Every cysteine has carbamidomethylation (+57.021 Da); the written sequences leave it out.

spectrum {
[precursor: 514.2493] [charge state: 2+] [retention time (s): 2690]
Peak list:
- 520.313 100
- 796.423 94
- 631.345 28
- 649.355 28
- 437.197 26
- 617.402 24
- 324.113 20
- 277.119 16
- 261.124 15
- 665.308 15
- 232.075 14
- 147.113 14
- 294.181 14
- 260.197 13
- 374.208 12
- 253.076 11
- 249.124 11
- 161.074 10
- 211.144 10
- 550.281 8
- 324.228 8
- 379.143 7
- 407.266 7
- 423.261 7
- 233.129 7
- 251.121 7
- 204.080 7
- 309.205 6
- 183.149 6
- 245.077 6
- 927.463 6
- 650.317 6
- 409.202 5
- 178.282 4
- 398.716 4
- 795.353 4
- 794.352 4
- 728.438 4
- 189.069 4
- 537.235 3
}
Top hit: [Carbamyl]-GMFEPYLK
Chance of being right: 0.85
Alternative assignments: anything else (confidence 0.15)
Modifications: carbamylation on the N-terminus | Chemical formula: C48H70N10O13S | Monoisotopic mass: 1026.4845 Da | Mass error: -0.4 ppm | Intensity explained: 65% | Bond coverage: 7 of 7 | Precursor neutral mass: 1026.484 Da | Order not shown by the fragments: none
Interpreted peaks:
* 147.113 = y1
* 204.080 = a2
* 232.075 = b2
* 233.129 = internal-PY-CO
* 249.124 = internal-FE-CO
* 260.197 = y2
* 261.124 = internal-PY
* 277.119 = internal-FE
* 374.208 = internal-PYL
* 379.143 = b3
* 398.716 = y6++
* 423.261 = y3
* 520.313 = y4
* 537.235 = internal-FEPY
* 631.345 = y5-H2O
* 649.355 = y5
* 796.423 = y6
* 927.463 = y7

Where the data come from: The study covers Homo sapiens and Mus musculus. Sample details: genotype: JMJD5 catalytically dead mutant. Digestion: trypsin. Instrument: Orbitrap Fusion Lumos; fragmentation: HCD.